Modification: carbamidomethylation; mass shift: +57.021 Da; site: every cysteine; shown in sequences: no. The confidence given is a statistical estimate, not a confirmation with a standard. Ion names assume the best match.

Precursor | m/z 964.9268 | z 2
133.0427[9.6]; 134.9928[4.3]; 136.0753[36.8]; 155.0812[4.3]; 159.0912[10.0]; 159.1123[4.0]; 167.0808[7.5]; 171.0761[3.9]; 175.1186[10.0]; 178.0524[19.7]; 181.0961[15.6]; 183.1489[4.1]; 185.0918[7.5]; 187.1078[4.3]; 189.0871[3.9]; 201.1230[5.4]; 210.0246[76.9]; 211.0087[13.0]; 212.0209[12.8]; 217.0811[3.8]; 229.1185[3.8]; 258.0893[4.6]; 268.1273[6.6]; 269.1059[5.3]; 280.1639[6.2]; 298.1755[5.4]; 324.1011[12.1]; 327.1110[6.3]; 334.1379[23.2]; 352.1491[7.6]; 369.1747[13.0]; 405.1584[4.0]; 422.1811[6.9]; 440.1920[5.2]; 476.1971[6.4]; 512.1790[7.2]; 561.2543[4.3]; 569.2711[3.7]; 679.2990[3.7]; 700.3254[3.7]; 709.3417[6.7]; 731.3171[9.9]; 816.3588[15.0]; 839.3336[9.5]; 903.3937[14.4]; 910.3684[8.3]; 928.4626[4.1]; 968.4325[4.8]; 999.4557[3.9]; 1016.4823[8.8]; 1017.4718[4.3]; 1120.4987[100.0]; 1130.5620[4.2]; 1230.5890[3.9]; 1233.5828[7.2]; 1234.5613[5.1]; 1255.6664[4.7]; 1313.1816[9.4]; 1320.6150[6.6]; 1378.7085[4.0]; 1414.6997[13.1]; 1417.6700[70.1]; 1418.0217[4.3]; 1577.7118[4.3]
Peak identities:
1120.4987 → y9
1417.6700 → y12
136.0753 → imm Y
334.1379 → b3-H2O
324.1011 → internal YC
159.0912 → imm W
175.1186 → y1
133.0427 → imm C(cam)
839.3336 → y6
910.3684 → y7
352.1491 → b3
185.0918 → internal PS
167.0808 → internal PS-H2O
1233.5828 → y10
512.1790 → b4
422.1811 → y3
709.3417 → y12(2+)
1320.6150 → y11
280.1639 → internal PSL-H2O
298.1755 → internal PSL
201.1230 → internal SL
258.0893 → internal CP
1577.7118 → y13
405.1584 → y3-NH3
171.0761 → b2-H2O
189.0871 → b2
679.2990 → y5
700.3254 → y12-H2O(2+)
Peptide matches:
- STYCPSLPLACAWSCR: confident
PTMs: only the fixed ones | Formula: C82H125N23O25S3 | Calculated monoisotopic mass: 1927.8379 Da | Precursor mass error: +0.6 ppm | Backbone bonds with an ion: 11 of 15 | Neutral mass: 1927.839 Da

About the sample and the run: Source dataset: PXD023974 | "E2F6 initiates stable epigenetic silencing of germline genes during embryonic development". This one is from Mus musculus. Conditions of this sample: strain: E14TG2a embryonic stem cells; material: nuclear extract; genotype: control (no tagged E2F6); treatment: anti-HA immunoprecipitation. The instrument in this experiment was Q Exactive Plus.